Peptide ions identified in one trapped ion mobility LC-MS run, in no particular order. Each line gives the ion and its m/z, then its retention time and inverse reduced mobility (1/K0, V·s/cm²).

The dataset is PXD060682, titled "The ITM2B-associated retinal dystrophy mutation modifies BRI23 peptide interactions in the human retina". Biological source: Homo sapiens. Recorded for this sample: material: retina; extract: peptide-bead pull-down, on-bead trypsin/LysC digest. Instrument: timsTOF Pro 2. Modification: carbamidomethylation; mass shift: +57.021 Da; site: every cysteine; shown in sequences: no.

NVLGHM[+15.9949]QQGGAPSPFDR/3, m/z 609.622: 18.0 min, 1/K0 0.789
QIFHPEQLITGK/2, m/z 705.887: 29.2 min, 1/K0 1.008
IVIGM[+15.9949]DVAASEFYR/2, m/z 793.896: 32.2 min, 1/K0 1.026
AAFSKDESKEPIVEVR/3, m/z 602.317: 15.9 min, 1/K0 0.852
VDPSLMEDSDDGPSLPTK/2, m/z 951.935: 26.4 min, 1/K0 1.141
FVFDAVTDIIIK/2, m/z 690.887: 42.2 min, 1/K0 0.968
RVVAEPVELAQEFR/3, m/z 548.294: 31.5 min, 1/K0 0.854